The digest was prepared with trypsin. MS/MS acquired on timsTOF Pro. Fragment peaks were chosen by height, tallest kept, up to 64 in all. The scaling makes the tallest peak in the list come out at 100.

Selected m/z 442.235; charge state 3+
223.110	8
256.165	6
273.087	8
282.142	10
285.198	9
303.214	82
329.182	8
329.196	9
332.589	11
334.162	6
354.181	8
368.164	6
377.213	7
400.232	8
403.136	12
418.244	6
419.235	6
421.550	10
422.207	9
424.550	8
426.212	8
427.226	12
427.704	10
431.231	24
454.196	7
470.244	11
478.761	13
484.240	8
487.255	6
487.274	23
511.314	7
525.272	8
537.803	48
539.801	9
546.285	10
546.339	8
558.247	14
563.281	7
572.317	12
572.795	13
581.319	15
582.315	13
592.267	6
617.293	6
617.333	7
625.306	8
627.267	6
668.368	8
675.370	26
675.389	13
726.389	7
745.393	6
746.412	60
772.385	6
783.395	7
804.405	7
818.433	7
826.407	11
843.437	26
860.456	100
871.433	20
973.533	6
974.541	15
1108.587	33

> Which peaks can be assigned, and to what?
| m/z | ion |
|---|---|
| 303.214 | y2 |
| 418.244 | y3 |
| 546.339 | y4 |
| 675.370 | y5 |
| 746.412 | y6 |
| 860.456 | y7 |
| 973.533 | y8 |
| 487.274 | y8^2 |
| 537.803 | y9^2 |
| 581.319 | y10^2 |
| 400.232 | y3-18 |
| 329.182 | y5-18^2 |
| 843.437 | y7-17 |
| 478.761 | y8-17^2 |
| 572.317 | y10-18^2 |
| 572.795 | y10-17^2 |
| 223.110 | a2 |

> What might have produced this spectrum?
YSTINAEKDKR
Posterior probability: 99%

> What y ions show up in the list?
y2, y3, y4, y5, y6, y7, y8, y9 and y10.

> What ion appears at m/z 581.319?
The m/z 581.319 peak is y10^2, meaning the last 10 residues (STINAEKDKR), charge 2+.

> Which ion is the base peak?
m/z: 860.456 | Ion: y7 | Description: the last 7 residues (NAEKDKR), charge 1+